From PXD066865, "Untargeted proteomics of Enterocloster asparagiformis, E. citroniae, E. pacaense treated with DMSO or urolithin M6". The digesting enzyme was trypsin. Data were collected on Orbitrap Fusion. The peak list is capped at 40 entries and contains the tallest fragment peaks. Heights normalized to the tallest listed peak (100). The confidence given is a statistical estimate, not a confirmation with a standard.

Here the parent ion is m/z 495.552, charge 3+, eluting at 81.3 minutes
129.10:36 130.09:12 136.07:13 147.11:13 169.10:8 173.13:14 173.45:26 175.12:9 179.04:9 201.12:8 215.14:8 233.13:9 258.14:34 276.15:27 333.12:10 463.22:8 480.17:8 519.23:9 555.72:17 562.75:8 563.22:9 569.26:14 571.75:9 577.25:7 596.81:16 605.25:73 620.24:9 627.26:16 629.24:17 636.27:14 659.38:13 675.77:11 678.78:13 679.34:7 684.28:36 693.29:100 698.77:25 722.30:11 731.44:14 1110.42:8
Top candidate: VNEVVESLEGDEK with a calcium ion in place of two protons (+37.947 Da) (unlocalised)
Confidence: 90%
Source protein: Chaperonin GroEL (groL, C0CXN0); Protein positions: 424-436; Taxon: [Clostridium] asparagiforme
Peaks accounted for:
  129.10 y1-H2O
  130.09 y1-NH3
  147.11 y1
  258.14 y2-H2O
  276.15 y2
  562.75 y10-H2O^2
  571.75 y10^2
  577.25 y5
  627.26 y11-H2O^2
  636.27 y11^2
  684.28 y12-H2O^2
  693.29 y12^2